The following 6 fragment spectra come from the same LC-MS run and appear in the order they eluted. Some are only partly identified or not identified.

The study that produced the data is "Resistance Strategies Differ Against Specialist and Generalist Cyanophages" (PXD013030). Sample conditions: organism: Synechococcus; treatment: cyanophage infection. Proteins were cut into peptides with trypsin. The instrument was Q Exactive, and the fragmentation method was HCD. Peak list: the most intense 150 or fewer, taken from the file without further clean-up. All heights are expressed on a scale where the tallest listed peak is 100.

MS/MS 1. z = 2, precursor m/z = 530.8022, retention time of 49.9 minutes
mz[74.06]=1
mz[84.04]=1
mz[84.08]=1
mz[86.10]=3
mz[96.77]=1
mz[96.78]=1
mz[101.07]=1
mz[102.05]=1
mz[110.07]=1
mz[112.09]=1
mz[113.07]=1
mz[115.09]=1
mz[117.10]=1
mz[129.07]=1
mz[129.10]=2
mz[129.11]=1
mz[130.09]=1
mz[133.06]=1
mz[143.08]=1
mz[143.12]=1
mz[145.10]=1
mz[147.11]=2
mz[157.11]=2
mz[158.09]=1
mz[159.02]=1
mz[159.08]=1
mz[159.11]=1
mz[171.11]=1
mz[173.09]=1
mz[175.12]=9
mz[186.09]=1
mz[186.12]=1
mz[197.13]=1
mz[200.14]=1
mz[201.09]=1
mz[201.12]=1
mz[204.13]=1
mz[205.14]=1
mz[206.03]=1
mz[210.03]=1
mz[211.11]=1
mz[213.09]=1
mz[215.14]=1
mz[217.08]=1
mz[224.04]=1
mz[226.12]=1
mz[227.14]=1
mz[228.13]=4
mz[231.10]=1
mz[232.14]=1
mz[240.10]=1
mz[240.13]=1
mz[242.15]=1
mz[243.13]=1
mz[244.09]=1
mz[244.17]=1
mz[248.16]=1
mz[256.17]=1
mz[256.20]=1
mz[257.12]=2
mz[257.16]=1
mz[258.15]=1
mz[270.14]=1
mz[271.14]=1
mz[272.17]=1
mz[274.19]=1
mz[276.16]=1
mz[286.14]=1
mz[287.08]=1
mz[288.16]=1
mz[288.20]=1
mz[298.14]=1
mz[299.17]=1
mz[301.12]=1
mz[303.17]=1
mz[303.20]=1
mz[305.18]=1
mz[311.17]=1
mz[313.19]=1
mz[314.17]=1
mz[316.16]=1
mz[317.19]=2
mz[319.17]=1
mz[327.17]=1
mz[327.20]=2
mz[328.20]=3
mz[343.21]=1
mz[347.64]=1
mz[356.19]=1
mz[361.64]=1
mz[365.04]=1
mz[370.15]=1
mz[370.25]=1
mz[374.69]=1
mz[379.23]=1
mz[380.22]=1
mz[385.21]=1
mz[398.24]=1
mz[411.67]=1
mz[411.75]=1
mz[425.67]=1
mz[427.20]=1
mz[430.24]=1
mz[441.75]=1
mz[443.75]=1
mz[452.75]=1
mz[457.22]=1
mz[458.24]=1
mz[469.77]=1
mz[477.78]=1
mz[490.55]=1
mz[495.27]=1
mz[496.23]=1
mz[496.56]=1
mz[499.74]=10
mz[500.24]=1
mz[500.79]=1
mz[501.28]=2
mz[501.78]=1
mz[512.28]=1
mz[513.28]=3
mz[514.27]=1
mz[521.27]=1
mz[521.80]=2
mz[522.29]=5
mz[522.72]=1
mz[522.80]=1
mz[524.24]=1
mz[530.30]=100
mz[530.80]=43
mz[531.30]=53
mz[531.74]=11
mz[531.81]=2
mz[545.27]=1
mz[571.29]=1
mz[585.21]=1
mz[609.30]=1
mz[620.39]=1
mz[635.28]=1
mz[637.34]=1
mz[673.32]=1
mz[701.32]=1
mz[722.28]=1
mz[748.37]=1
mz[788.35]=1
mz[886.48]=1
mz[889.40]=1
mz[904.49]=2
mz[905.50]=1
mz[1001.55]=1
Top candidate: RPVVPAHER
Confidence: more likely than not, 70%
Not ruled out: another sequence or form - less likely, 30%
Annotation: y1 (175.12) | y5 (609.30) | y8 (904.49) | y8^2 (452.75) | b6 (620.39) | b7^2 (379.23) | b8 (886.48) | b8^2 (443.75) | y1-H2O (157.11) | y1-NH3 (158.09) | a1 (129.11) | prec-H2O^2 (521.80) | prec-NH3^2 (522.29) | prec^2 (530.80) | immonium E-H2O (84.04) | immonium E (102.05) | immonium H (110.07) | immonium R-NH3 (112.09) | prec-NH3^2 isotope (522.80) | prec^2 isotope (531.30) | prec^2 2nd isotope (531.81) | y8 isotope (905.50)

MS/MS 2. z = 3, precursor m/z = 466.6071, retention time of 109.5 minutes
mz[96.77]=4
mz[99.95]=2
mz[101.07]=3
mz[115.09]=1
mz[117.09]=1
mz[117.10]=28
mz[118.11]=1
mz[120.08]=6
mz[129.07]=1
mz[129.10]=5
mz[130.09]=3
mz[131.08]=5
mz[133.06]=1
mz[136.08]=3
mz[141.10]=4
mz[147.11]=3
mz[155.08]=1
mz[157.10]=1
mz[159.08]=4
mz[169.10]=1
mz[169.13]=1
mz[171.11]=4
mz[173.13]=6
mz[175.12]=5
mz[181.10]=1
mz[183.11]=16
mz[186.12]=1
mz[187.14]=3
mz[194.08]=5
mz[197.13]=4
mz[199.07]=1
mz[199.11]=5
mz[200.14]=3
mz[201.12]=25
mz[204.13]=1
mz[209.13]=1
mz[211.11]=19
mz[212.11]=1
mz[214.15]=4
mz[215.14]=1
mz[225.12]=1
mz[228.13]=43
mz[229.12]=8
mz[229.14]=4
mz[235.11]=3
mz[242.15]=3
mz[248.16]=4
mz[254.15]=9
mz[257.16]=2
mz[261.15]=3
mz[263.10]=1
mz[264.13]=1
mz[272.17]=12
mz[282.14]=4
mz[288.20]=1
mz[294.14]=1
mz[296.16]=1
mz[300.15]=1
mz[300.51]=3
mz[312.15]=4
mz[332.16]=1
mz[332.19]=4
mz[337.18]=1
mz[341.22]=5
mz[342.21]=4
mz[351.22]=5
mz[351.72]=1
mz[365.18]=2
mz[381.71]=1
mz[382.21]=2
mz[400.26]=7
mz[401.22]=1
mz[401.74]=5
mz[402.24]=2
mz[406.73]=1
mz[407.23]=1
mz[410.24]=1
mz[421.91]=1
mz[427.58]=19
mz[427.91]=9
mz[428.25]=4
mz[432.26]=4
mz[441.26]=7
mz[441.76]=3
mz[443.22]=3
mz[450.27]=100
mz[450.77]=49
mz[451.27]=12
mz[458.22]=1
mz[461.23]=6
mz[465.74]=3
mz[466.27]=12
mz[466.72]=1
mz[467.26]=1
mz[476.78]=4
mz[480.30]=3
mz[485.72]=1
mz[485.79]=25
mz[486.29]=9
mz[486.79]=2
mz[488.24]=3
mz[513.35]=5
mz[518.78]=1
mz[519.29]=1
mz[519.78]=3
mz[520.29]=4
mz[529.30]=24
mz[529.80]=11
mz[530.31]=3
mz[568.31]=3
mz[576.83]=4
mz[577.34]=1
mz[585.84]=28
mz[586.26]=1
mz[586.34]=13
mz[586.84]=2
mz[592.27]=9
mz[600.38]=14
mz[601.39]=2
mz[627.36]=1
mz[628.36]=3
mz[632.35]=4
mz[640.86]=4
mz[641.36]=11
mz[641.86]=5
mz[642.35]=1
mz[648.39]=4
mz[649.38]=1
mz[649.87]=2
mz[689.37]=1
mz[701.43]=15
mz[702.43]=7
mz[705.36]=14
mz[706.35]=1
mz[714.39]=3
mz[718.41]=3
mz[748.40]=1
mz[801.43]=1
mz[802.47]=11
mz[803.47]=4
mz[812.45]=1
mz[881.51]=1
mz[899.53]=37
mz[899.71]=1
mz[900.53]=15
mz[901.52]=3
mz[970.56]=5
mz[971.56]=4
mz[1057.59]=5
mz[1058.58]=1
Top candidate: VQLSAPTTSLKPR
Confidence: almost certain, 99%
Error: -3.1 ppm
Annotation: y1 (175.12) | y2 (272.17) | y3 (400.26) | y4 (513.35) | y5 (600.38) | y6 (701.43) | y6^2 (351.22) | y7 (802.47) | y7^2 (401.74) | y8 (899.53) | y8^2 (450.27) | y9 (970.56) | y9^2 (485.79) | y10 (1057.59) | y10^2 (529.30) | y11^2 (585.84) | y12^2 (649.87) | b2 (228.13) | b3 (341.22) | y8-H2O^2 (441.26) | y9-H2O^2 (476.78) | y10-H2O^2 (520.29) | y11-H2O^2 (576.83) | y12-H2O^2 (640.86) | y12-NH3^2 (641.36) | b2-NH3 (211.11) | b4-H2O (410.24) | a2 (200.14) | internal SA-CO (131.08) | internal AP-CO (141.10) | internal SA (159.08) | internal AP (169.10) | internal PT-CO (171.11) | internal LS-CO (173.13) | internal PT-H2O (181.10) | internal LS-H2O (183.11) | internal PT (199.11) | internal LS (201.12) | internal QL-CO (214.15) | internal QL (242.15) | internal PTT-H2O (282.14) | internal PTT (300.15) | immonium Q (101.07) | b2-NH3 isotope (212.11) | b2 isotope (229.14) | y6^2 isotope (351.72) | y8^2 isotope (450.77) | y8^2 2nd isotope (451.27) | y9^2 isotope (486.29) | y9^2 2nd isotope (486.79) | y10^2 isotope (529.80) | y11-H2O^2 isotope (577.34) | y11^2 isotope (586.34) | y11^2 2nd isotope (586.84) | y5 isotope (601.39) | y12-NH3^2 isotope (641.86) | y6 isotope (702.43) | y7 isotope (803.47) | y8 isotope (900.53) | y9 isotope (971.56)

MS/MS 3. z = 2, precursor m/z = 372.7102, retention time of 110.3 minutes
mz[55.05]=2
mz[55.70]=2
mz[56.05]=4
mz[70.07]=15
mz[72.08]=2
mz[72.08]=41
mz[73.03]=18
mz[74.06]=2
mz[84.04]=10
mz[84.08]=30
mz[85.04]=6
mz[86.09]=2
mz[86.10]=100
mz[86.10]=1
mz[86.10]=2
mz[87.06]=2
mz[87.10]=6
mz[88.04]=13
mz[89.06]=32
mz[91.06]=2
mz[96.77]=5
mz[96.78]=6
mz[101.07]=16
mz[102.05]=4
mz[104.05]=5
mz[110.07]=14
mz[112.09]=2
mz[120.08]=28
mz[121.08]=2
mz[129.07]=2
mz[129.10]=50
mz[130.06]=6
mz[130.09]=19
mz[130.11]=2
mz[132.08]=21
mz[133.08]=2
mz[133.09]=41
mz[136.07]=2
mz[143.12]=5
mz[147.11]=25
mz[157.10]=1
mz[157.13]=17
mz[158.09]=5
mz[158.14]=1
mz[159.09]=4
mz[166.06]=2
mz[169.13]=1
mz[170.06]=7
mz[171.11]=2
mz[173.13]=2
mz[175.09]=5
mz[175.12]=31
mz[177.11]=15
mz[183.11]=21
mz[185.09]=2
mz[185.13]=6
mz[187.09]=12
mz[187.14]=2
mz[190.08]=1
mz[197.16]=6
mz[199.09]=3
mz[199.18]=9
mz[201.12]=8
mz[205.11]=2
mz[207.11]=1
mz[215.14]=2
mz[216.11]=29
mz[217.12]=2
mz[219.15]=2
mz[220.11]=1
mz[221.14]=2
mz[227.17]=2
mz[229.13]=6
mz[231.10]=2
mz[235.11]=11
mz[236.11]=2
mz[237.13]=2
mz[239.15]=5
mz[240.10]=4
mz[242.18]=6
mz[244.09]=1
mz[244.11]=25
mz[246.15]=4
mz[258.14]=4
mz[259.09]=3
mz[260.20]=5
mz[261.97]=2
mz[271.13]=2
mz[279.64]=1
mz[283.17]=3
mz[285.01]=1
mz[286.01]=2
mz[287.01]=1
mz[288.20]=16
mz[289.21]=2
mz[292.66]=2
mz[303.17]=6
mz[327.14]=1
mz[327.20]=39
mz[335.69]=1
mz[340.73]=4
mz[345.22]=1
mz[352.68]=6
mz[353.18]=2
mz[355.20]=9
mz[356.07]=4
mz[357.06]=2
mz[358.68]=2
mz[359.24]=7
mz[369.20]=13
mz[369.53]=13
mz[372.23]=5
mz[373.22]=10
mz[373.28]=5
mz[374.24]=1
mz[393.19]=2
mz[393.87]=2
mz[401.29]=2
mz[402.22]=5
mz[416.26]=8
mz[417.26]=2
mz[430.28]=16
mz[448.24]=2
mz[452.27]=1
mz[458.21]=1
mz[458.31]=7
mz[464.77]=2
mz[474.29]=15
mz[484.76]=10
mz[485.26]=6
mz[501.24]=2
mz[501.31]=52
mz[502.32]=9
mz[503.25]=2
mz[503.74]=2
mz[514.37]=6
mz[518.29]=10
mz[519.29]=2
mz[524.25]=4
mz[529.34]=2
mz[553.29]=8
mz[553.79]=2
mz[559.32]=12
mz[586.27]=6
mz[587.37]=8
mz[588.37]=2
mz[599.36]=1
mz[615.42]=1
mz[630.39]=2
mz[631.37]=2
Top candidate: GWAAIAR
Confidence: highly likely, 95%
Error: -2.7 ppm
Annotation: y1 (175.12) | y2 (246.15) | y3 (359.24) | y4 (430.28) | y5 (501.31) | b2 (244.11) | y1-NH3 (158.09) | y2-NH3 (229.13) | y6-NH3^2 (335.69) | a2 (216.11) | internal AAIA (327.20) | immonium L/I (86.10) | immonium R-NH3 (112.09) | immonium W (159.09) | a2 isotope (217.12) | y5 isotope (502.32)

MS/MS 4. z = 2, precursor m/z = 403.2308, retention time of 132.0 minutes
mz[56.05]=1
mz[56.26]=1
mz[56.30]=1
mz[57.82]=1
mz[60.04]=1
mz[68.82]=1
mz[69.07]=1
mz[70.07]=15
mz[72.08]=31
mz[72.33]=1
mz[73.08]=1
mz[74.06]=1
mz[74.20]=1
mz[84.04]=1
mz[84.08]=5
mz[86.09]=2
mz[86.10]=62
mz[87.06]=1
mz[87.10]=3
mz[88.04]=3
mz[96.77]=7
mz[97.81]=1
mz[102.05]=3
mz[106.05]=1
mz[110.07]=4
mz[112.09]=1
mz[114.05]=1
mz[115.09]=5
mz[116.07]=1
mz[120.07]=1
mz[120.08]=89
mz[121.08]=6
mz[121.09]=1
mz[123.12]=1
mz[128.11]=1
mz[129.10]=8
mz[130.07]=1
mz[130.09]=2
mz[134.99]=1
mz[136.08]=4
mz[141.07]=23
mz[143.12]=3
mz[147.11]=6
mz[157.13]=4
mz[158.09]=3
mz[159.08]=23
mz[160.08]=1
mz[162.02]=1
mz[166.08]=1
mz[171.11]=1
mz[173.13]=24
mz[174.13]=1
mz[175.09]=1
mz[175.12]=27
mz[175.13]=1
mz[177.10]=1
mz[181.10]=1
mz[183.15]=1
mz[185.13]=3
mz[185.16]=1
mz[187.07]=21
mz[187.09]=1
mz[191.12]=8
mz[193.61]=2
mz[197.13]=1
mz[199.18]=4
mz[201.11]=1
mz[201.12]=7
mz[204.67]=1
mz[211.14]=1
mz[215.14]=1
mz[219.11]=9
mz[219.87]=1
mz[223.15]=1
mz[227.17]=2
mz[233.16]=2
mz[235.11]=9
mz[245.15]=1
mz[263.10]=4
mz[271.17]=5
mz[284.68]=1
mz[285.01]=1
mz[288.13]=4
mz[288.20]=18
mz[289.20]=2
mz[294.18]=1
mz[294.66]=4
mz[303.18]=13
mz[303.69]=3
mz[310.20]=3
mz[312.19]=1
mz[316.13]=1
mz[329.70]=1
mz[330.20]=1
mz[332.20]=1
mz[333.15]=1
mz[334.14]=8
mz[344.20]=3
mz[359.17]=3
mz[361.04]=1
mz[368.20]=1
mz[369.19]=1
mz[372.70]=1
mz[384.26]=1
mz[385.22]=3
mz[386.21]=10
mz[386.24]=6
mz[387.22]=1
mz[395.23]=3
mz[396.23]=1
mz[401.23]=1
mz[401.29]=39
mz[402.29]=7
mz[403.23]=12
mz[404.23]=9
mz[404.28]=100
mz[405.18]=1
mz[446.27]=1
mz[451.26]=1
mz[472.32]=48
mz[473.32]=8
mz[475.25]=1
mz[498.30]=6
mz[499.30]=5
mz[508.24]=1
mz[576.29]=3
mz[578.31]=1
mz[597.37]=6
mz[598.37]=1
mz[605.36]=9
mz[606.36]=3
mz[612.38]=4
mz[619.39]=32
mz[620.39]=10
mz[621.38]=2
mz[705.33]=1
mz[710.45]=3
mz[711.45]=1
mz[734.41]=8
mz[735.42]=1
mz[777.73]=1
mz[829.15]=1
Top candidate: ADFAIIR
Confidence: almost certain, 99%
Error: -2.9 ppm
Annotation: y1 (175.12) | y2 (288.20) | y3 (401.29) | y4 (472.32) | y5 (619.39) | y5^2 (310.20) | y6 (734.41) | b2 (187.07) | b3 (334.14) | b4 (405.18) | y1-NH3 (158.09) | y2-NH3 (271.17) | y3-NH3 (384.26) | b3-H2O (316.13) | a2 (159.08) | internal AI-CO (157.13) | internal AI (185.13) | internal FA-CO (191.12) | internal II-CO (199.18) | internal FA (219.11) | internal II (227.17) | internal DF-CO (235.11) | internal DF (263.10) | internal FAI (332.20) | immonium L/I (86.10) | immonium D (88.04) | immonium R-NH3 (112.09) | immonium F (120.08) | immonium L/I isotope (87.10) | immonium F isotope (121.08) | a2 isotope (160.08) | y2 isotope (289.20) | y4 isotope (473.32) | y5 isotope (620.39) | y6 isotope (735.42)

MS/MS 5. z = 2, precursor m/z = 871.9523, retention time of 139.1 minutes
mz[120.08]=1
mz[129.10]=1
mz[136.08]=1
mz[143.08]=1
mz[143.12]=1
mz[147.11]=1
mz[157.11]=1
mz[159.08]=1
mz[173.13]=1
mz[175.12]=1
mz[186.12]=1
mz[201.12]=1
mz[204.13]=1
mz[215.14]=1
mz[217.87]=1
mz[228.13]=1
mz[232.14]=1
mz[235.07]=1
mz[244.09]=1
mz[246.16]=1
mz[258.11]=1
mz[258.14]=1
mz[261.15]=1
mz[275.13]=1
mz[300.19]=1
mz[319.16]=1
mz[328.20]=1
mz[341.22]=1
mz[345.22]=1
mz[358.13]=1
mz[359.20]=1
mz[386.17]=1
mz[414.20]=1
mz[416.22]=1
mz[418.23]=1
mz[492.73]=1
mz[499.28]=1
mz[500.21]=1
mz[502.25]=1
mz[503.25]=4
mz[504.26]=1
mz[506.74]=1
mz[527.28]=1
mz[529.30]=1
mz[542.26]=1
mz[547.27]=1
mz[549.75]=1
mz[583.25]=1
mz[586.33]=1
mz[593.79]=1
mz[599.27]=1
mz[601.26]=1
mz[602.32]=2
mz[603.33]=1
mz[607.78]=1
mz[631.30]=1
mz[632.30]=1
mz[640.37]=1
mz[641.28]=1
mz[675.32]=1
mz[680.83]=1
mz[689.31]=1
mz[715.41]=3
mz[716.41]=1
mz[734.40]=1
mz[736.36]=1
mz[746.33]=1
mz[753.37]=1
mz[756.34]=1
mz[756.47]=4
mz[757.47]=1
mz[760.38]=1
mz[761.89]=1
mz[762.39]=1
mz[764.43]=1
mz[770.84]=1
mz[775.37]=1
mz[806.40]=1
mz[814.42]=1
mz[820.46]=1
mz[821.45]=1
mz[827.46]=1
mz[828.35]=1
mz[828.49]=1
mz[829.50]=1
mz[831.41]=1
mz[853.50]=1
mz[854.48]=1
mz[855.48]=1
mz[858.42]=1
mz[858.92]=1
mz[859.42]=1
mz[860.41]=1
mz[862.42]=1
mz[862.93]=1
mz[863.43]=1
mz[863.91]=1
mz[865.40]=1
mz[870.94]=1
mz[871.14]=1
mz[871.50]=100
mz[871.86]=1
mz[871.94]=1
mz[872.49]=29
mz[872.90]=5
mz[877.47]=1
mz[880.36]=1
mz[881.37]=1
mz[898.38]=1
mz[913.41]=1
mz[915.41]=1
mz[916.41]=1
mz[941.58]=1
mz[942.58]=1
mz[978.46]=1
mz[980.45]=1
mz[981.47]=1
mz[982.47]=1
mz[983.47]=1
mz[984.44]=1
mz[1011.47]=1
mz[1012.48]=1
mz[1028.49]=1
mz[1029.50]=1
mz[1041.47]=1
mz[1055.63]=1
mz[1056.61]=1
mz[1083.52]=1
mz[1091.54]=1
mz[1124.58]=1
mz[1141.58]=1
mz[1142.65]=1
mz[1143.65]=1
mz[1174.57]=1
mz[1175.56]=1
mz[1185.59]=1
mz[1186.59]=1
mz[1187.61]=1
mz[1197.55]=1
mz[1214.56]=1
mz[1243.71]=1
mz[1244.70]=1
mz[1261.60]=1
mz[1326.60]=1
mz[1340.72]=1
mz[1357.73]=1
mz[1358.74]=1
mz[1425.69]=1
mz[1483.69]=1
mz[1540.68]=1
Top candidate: AADQNTSNLILVSGPSR
Confidence: almost certain, 99%
Error: -3.3 ppm
Annotation: y1 (175.12) | y3 (359.20) | y4 (416.22) | y5 (503.25) | y6 (602.32) | y7 (715.41) | y8 (828.49) | y9 (941.58) | y10 (1055.63) | y11 (1142.65) | y12 (1243.71) | y13 (1357.73) | b2 (143.08) | b3 (258.11) | b4 (386.17) | b5 (500.21) | b6 (601.26) | b9 (915.41) | b10 (1028.49) | b11 (1141.58) | y1-H2O (157.11) | y13-NH3 (1340.72) | y14-H2O^2 (734.40) | b6-H2O (583.25) | b9-NH3 (898.38) | b10-NH3 (1011.47) | prec-NH3^2 (863.43) | internal NL (228.13) | internal DQ (244.09) | internal LVS (300.19) | internal NLI (341.22) | internal DQN (358.13) | y5 isotope (504.26) | y6 isotope (603.33) | y7 isotope (716.41) | y8 isotope (829.50) | b9 isotope (916.41) | y9 isotope (942.58) | b10-NH3 isotope (1012.48) | b10 isotope (1029.50) | y11 isotope (1143.65) | y12 isotope (1244.70) | y13 isotope (1358.74)

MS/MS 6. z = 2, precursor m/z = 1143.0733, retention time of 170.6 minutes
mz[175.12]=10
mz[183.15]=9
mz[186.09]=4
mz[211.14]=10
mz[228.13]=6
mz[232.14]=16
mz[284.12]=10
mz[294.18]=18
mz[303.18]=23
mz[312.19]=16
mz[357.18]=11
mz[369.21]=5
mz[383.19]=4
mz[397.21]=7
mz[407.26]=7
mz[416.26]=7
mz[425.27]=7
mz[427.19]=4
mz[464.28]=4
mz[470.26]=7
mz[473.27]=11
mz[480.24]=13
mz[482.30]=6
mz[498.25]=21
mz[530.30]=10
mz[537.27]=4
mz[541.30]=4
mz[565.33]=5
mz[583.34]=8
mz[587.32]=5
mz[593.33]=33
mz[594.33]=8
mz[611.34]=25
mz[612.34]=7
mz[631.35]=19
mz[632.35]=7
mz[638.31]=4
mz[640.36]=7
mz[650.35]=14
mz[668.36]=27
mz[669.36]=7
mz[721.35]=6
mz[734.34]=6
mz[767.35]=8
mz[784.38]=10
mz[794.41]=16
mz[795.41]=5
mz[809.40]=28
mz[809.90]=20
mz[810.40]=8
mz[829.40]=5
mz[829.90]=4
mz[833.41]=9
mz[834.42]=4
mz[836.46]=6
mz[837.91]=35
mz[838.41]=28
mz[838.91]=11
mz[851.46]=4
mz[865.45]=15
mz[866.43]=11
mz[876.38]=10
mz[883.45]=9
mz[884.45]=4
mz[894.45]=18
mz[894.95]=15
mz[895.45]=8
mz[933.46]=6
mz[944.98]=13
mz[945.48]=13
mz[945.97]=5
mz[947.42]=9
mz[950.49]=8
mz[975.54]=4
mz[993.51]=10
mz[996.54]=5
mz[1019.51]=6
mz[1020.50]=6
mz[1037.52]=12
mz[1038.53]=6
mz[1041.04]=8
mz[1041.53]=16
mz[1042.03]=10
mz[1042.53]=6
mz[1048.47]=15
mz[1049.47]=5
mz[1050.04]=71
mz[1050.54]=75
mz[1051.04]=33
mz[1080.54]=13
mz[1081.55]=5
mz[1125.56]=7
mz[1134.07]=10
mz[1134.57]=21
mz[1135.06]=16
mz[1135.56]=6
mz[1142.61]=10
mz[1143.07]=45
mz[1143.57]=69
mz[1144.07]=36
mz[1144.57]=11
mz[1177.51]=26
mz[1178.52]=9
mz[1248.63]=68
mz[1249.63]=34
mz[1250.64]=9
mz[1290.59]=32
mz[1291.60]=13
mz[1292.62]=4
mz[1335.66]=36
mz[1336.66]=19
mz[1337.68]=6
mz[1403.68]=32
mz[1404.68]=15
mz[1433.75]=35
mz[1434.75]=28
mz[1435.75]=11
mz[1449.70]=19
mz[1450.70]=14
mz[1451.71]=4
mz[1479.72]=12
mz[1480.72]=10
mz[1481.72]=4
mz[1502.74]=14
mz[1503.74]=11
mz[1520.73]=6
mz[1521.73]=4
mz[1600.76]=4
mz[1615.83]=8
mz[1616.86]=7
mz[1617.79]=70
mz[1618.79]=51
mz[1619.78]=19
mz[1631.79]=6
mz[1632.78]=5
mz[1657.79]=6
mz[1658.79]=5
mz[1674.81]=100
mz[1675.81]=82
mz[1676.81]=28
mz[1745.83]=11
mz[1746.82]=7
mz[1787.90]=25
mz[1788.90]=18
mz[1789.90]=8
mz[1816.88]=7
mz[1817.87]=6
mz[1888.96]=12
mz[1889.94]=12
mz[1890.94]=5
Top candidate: GEPLTLGPANSPASQAYTNIAGR
Confidence: almost certain, 99%
Error: -5.6 ppm
Annotation: y1 (175.12) | y2 (232.14) | y3 (303.18) | y4 (416.26) | y5 (530.30) | y6 (631.35) | y7 (794.41) | y8 (865.45) | y9 (993.51) | y10 (1080.54) | y12 (1248.63) | y13 (1335.66) | y14 (1449.70) | y15 (1520.73) | y16 (1617.79) | y16^2 (809.40) | y17 (1674.81) | y17^2 (837.91) | y18 (1787.90) | y18^2 (894.45) | y19 (1888.96) | y19^2 (944.98) | y21^2 (1050.04) | b3 (284.12) | b4 (397.21) | b5 (498.25) | b6 (611.34) | b7 (668.36) | b9 (836.46) | b10 (950.49) | b11 (1037.52) | b12 (1134.57) | y16-NH3 (1600.76) | y17-NH3 (1657.79) | y17-NH3^2 (829.40) | y21-H2O^2 (1041.04) | y21-NH3^2 (1041.53) | b5-H2O (480.24) | b6-H2O (593.33) | b7-H2O (650.35) | b10-NH3 (933.46) | b11-H2O (1019.51) | b11-NH3 (1020.50) | b15-NH3 (1403.68) | a4 (369.21) | a5 (470.26) | a6 (583.34) | a7 (640.36) | prec-H2O^2 (1134.07) | prec^2 (1143.07) | internal PL-CO (183.15) | internal PL (211.14) | internal NI (228.13) | internal PLT-H2O (294.18) | internal PLT (312.19) | internal PLTL (425.27) | internal PLTLG (482.30) | b6-H2O isotope (594.33) | b6 isotope (612.34) | y6 isotope (632.35) | b7 isotope (669.36) | y7 isotope (795.41) | y16^2 isotope (809.90) | y16^2 2nd isotope (810.40) | y17-NH3^2 isotope (829.90) | y17^2 isotope (838.41) | y17^2 2nd isotope (838.91) | y18^2 isotope (894.95) | y18^2 2nd isotope (895.45) | y19^2 isotope (945.48) | y19^2 2nd isotope (945.97) | b11 isotope (1038.53) | y21-NH3^2 isotope (1042.03) | y21-NH3^2 2nd isotope (1042.53) | y21^2 isotope (1050.54) | y21^2 2nd isotope (1051.04) | y10 isotope (1081.55) | prec^2 isotope (1143.57) | prec^2 2nd isotope (1144.07) | prec^2 3rd isotope (1144.57) | y12 isotope (1249.63) | y12 2nd isotope (1250.64) | y13 isotope (1336.66) | b15-NH3 isotope (1404.68) | y14 isotope (1450.70) | y14 2nd isotope (1451.71) | y15 isotope (1521.73) | y16 isotope (1618.79) | y16 2nd isotope (1619.78) | y17-NH3 isotope (1658.79) | y17 isotope (1675.81) | y17 2nd isotope (1676.81) | y18 isotope (1788.90) | y18 2nd isotope (1789.90)